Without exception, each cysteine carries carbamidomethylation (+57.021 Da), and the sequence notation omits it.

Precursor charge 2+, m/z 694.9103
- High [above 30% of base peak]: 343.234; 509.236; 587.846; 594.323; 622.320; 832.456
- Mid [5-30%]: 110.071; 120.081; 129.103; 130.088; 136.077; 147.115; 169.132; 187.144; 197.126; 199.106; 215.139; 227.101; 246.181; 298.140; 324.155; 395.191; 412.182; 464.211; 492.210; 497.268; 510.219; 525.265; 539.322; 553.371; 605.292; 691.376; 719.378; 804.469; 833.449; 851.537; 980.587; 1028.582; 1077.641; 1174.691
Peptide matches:
* TIPPEANIPIPVK | 0.99
Modified residues: none; Calculated mass: 1387.8075 Da; Precursor mass error: -1.0 ppm; Backbone bonds with an ion: 8 of 12; Protein match: Peptidylglycine alpha-amidating monooxygenase (PAM, G1SFR5); Protein positions: 341-353; Taxon: Oryctolagus cuniculus; Measured neutral mass: 1387.806 Da
Marked peaks:
129.103,y1-18
130.088,y1-17
147.115,y1
187.144,a2
197.126,b2-18
215.139,b2
246.181,y2
298.140,internal PEA
324.155,internal PPE
343.234,y3
395.191,internal PPEA
412.182,internal PEAN
509.236,internal PPEAN
525.265,internal PEANI
539.322,y10(2+)
553.371,y5
587.846,y11(2+)
622.320,internal PPEANI
851.537,y8
980.587,y9
1028.582,b10-18
1077.641,y10
1174.691,y11

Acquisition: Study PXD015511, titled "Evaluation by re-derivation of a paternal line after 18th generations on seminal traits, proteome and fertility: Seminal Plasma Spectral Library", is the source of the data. Organism: Oryctolagus cuniculus. Sample conditions: strain: paternal line R; material: seminal plasma; extract: 1D SDS-PAGE gel slices, in-gel trypsin digest. Enzyme: trypsin. The peptides were measured on TripleTOF 5600.